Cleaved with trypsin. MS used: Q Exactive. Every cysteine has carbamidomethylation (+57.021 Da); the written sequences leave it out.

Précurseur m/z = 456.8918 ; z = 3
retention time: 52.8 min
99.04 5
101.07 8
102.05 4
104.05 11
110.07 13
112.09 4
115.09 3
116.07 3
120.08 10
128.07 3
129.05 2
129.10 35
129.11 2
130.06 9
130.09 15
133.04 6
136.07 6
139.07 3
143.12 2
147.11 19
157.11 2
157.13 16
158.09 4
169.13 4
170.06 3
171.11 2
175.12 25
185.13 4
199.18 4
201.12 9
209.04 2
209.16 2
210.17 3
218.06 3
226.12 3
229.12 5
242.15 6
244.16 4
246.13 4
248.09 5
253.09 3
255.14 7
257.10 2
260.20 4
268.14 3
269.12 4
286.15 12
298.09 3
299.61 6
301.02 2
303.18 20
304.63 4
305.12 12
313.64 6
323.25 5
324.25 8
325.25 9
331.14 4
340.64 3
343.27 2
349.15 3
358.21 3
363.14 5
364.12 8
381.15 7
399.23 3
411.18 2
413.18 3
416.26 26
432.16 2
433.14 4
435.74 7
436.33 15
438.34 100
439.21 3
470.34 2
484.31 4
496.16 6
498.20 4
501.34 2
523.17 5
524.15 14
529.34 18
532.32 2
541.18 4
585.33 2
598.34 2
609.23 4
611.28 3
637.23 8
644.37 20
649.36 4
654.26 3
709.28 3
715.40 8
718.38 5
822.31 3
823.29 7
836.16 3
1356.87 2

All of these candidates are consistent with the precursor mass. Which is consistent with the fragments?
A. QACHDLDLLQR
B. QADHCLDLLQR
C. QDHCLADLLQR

C (QDHCLADLLQR). The b and y ion matches total 5 for A, 5 for B and 10 for C.

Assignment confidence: 0.99
Ion assignments: 101.07 is a1 | 110.07 is H immonium | 112.09 is R-NH3 immonium | 133.04 is C(cam) immonium | 157.11 is y1-H2O | 158.09 is y1-NH3 | 175.12 is y1 | 286.15 is y2-NH3 | 303.18 is y2 | 358.21 is y6(2+) | 363.14 is b3-H2O | 364.12 is b3-NH3 | 381.15 is b3 | 399.23 is y3-NH3 | 416.26 is y3 | 523.17 is b4-H2O | 524.15 is b4-NH3 | 529.34 is y4 | 541.18 is b4 | 637.23 is b5-NH3 | 644.37 is y5 | 654.26 is b5 | 715.40 is y6 | 822.31 is b7-H2O | 823.29 is b7-NH3